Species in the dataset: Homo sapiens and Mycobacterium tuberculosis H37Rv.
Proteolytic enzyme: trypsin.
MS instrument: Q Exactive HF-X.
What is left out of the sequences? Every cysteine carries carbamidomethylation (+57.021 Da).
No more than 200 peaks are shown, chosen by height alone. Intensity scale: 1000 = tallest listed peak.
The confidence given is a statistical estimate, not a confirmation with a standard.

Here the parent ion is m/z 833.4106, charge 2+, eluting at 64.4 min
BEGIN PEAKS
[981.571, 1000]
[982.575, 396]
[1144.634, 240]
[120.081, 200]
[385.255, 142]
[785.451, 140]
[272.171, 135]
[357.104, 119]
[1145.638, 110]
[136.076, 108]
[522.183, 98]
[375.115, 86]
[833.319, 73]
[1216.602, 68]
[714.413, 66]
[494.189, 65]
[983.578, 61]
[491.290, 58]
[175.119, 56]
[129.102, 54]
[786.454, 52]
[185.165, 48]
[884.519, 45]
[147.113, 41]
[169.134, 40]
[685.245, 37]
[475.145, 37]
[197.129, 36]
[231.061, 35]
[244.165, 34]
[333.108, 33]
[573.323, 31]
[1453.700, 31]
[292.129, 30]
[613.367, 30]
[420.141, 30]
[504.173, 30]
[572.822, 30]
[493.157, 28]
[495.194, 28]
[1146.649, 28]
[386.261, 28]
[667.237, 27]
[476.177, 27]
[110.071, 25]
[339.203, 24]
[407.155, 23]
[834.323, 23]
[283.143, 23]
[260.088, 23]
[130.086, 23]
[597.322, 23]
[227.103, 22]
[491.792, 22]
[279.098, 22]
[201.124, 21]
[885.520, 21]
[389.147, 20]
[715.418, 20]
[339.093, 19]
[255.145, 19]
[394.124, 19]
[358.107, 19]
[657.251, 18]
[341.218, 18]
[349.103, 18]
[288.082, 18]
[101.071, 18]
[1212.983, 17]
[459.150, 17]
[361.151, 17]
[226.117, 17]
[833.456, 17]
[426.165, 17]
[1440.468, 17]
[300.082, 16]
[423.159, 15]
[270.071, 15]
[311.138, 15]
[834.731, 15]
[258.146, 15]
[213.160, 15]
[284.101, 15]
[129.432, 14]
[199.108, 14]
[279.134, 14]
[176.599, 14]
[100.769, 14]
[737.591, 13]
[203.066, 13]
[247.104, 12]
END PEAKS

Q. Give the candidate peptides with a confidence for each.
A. DDSGFYPVATLDIPR
Match probability: 99%
Competing matches: nothing close

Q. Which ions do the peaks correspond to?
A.
* 120.081 = immonium F
* 136.076 = immonium Y
* 169.134 = internal PV-28
* 175.119 = y1
* 197.129 = internal PV
* 203.066 = a2
* 231.061 = b2
* 255.145 = y2-17
* 260.088 = internal DSG
* 272.171 = y2
* 283.143 = internal FY-28
* 292.129 = internal SGF
* 300.082 = b3-18
* 311.138 = internal FY
* 357.104 = b4-18
* 358.107 = b4-18 13C
* 375.115 = b4
* 385.255 = y3
* 386.261 = y3 13C
* 407.155 = internal DSGF
* 491.290 = y9^2
* 491.792 = y9^2 13C
* 494.189 = a5
* 495.194 = a5 13C
* 504.173 = b5-18
* 522.183 = b5
* 572.822 = y10^2
* 573.323 = y10^2 13C
* 597.322 = internal PVATLD
* 613.367 = y5
* 657.251 = a6
* 667.237 = b6-18
* 685.245 = b6
* 714.413 = y6
* 715.418 = y6 13C
* 785.451 = y7
* 786.454 = y7 13C
* 884.519 = y8
* 885.520 = y8 13C
* 981.571 = y9
* 982.575 = y9 13C
* 983.578 = y9 13C2
* 1144.634 = y10
* 1145.638 = y10 13C
* 1146.649 = y10 13C2

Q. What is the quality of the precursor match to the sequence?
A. Calc. m/z 833.4096, error +1.2 ppm.

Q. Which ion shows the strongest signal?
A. m/z 981.571: y9, the last 9 residues (PVATLDIPR), charge 1+.